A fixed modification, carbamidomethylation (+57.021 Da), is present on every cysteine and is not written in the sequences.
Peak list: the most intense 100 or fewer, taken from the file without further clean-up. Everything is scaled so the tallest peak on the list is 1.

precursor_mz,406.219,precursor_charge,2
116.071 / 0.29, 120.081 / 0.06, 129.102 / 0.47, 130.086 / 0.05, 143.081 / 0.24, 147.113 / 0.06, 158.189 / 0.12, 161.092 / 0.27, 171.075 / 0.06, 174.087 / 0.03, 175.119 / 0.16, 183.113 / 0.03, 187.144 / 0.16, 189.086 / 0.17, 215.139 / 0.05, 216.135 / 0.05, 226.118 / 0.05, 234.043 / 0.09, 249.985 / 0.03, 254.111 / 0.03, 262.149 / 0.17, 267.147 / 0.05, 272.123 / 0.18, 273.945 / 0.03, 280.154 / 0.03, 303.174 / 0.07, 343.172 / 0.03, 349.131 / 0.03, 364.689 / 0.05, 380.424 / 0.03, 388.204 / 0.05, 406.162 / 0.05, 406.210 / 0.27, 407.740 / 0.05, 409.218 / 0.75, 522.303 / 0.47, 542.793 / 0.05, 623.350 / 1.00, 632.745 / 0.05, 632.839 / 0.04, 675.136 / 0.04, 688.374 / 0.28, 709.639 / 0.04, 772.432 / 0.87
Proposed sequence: STTLFSR
Estimated probability: 0.99
Modifications: none
Molecular formula: C35H58N10O12
Monoisotopic mass: 810.4236 Da
Share of listed intensity explained: 50%
Backbone bonds with an ion: 5 of 6
Taxon: Homo sapiens
Measured neutral mass: 810.423 Da
Order not fixed by the main ion series: S1-T2
Annotated peaks: y5 623.350; y3 409.218; y4 522.303; a2 161.092; b3-H2O 272.123; b2 189.086; y2 262.149; internal TL-CO 187.144; y1 175.119; y5-H2O++ 303.174; b2-H2O 171.075; immonium F 120.081; internal TL 215.139

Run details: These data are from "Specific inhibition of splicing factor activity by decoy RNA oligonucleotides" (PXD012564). The sample originates from Homo sapiens. Experimental condition: strain: HEK293; material: nuclear extract; extract: biotinylated RNA oligonucleotide pull-down. Protease: trypsin. Instrument used: Q Exactive. The software merged each recognised isotope cluster into one peak at charge 1.